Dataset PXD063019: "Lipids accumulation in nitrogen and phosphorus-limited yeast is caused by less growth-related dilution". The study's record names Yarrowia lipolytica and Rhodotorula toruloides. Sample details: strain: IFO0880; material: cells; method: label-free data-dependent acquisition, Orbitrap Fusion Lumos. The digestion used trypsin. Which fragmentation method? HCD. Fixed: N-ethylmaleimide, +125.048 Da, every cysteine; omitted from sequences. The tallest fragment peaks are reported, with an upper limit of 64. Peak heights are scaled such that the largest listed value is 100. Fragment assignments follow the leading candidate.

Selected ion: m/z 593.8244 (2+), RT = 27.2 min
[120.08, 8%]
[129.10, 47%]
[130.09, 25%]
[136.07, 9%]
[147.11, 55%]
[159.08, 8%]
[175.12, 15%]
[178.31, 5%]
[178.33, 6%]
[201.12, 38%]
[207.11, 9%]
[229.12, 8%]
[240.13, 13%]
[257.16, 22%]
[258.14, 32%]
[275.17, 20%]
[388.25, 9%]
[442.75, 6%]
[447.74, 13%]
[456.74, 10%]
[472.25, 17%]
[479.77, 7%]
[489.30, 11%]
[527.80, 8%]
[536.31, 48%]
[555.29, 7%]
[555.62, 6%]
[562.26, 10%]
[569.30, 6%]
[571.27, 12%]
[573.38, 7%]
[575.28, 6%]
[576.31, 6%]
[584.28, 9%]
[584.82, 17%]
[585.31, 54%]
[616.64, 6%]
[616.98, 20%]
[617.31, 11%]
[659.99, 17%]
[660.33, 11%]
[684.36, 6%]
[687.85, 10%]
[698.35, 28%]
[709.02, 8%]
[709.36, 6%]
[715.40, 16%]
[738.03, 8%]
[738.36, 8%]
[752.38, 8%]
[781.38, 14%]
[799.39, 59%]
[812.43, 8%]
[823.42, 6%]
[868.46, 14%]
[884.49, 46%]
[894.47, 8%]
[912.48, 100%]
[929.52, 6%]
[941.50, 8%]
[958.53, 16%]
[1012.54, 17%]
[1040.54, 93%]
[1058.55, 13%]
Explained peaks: b8+ 912.48; b9+ 1040.54; b7+ 799.39; y1+ 147.11; precursor-NH3++ 585.31; y9++ 536.31; y1-H2O+ 129.10; a8+ 884.49; a2+ 201.12; y2-NH3+ 258.14; b6+ 698.35; y1-NH3+ 130.09; y2-H2O+ 257.16; y2+ 275.17; precursor-H2O++ 584.82; a9+ 1012.54; b4+ 472.25; y8+ 958.53; y6+ 715.40; b7-H2O+ 781.38; b8-H2O++ 447.74; y4+ 489.30; b8++ 456.74; y3+ 388.25; b8-H2O+ 894.47; y8-NH3+ 941.50; b2+ 229.12; y9-NH3++ 527.80; y8++ 479.77; b5+ 569.30
Sequences that fit: {"DLSRPETLQK": 0.99}
Modified residues: none | Chemical formula: C50H87N15O18 | Theoretical neutral mass: 1185.6354 Da | Precursor error: -0.9 ppm | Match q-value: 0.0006 | Peptide ends: one end was not made by the enzyme | Stretches of unproven order: S3-R4